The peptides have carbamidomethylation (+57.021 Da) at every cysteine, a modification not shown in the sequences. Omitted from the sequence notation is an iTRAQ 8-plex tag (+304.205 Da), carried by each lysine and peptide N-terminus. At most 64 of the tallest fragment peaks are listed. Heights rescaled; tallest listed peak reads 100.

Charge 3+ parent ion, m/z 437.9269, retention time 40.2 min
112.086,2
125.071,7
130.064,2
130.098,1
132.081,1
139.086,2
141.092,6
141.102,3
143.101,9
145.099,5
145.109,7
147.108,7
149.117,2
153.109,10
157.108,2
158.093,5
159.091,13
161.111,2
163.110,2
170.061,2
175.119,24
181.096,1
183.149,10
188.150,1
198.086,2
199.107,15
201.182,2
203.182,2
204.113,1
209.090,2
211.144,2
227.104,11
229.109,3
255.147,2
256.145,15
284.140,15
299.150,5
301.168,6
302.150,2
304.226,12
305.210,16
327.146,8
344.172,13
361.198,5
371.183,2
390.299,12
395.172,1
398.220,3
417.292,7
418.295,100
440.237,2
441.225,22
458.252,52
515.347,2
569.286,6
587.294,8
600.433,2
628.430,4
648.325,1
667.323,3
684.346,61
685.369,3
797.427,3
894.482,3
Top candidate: LPLPEPWR
ID confidence: 0.99
Other possibilities: none
PTMs: only the fixed ones | Chemical formula: C56[13C]7H98N15[15N]O14 | Calculated mass: 1310.7654 Da | Error: -4.9 ppm | Share of listed intensity explained: 76% | Protein: MYG1 exonuclease (Myg1, Q9JK81) | Protein positions: 316-323 | Order taken from the database: none
Identified fragments:
- imm R-NH3, 112.086
- y1-H2O, 157.108
- y1-NH3, 158.093
- imm W, 159.091
- y1, 175.119
- int PL-CO, 183.149
- int PE-CO, 199.107
- int PE-H2O, 209.090
- int PL, 211.144
- int PE, 227.104
- int PW-CO, 256.145
- int PW, 284.140
- tag ion, 305.210
- y2-NH3, 344.172
- y2, 361.198
- a1, 390.299
- b1, 418.295
- y3-H2O, 440.237
- y3-NH3, 441.225
- y3, 458.252
- b2, 515.347
- y4-H2O, 569.286
- y4, 587.294
- a3, 600.433
- b3, 628.430
- y5-NH3, 667.323
- y5, 684.346
- y6, 797.427
- y7, 894.482

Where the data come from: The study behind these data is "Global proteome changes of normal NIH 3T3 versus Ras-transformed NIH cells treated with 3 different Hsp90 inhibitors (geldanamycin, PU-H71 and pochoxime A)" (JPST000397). The material is from Mus musculus. Conditions of this sample: material: cultured fibroblast cells; time: 24 h treatment; medium: DMEM with 10% fetal bovine serum; mixed in run: normal NIH-3T3 and Ras-transformed NIH-3T3 cells treated with vehicle (DMSO), geldanamycin, PU-H71 or pochoxime A. Digest: trypsin. Run on TripleTOF 5600.